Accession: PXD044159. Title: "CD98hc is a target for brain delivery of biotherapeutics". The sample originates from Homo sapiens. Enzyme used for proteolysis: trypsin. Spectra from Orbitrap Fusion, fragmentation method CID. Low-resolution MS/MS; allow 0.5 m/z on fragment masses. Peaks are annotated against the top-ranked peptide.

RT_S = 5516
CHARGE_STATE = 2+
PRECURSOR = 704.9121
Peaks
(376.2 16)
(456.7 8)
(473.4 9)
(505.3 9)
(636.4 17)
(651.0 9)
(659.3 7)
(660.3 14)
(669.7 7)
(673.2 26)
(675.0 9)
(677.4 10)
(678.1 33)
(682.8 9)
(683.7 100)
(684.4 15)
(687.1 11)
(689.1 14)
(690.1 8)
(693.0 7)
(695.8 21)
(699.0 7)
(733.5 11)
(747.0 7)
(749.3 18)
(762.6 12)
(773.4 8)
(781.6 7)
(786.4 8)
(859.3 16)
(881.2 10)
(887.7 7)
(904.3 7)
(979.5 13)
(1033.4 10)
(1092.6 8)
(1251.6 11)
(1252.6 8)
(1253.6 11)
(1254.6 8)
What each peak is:
376.2  y1
505.3  y2
636.4  y3
660.3  b4
695.8  precursor-H2O++
749.3  y4
773.4  b5
904.3  b6
979.5  y6
1033.4  b7
1092.6  y7
Candidate: (+229.16)-SITEIMEK(+229.16) - 99%
Precursor error: +3.4 ppm
Explained intensity: 26%
Backbone bonds with an ion: 6 of 7
Protein match: Laminin subunit alpha-1 (LAMA1, P25391)
Taxon: Homo sapiens